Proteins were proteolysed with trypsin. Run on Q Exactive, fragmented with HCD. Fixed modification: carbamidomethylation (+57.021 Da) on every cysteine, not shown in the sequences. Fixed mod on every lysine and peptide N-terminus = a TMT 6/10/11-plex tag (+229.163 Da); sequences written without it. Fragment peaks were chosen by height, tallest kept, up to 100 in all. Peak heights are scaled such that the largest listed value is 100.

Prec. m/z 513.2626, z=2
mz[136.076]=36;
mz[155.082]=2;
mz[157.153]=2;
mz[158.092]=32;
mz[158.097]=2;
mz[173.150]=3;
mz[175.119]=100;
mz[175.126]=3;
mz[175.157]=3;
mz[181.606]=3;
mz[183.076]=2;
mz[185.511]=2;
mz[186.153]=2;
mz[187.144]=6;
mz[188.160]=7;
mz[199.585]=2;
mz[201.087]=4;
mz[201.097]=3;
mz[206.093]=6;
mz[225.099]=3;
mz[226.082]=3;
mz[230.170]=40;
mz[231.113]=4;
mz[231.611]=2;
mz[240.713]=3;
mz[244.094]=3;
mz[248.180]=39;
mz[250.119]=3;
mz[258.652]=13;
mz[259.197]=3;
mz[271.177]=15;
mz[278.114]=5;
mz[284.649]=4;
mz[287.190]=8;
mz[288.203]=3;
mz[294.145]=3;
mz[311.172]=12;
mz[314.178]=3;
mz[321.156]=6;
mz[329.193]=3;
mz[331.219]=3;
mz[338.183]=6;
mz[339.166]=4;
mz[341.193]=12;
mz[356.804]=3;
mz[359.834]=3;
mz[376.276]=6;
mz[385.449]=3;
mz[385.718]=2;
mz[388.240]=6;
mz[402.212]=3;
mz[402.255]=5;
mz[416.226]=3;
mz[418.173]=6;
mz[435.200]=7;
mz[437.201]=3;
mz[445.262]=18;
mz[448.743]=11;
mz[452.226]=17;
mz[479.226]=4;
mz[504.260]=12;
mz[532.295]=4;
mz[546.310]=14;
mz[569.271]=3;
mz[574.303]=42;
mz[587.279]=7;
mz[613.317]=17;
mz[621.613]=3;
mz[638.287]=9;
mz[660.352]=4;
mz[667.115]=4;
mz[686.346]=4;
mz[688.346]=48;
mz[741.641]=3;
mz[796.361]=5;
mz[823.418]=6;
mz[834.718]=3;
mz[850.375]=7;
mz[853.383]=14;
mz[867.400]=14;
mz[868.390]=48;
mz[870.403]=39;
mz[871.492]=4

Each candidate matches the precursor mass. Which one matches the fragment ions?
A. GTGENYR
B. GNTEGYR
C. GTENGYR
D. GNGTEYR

A, which is GTGENYR.

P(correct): 0.99
Identified fragments: imm(Y) = 136.08; y(1)-NH3 = 158.09; y(1) = 175.12; internal-EN-H2O = 226.08; intact tag = 230.17; internal-EN = 244.09; internal-NY-CO = 250.12; a(1) = 259.20; internal-NY = 278.11; b(1) = 287.19; y(2)-NH3 = 321.16; y(2) = 338.18; b(2) = 388.24; y(3)-NH3 = 435.20; b(3) = 445.26; y(3) = 452.23; precursor-H2O(2+) = 504.26; a(4) = 546.31; b(4) = 574.30; y(5) = 638.29; a(5) = 660.35; b(5) = 688.35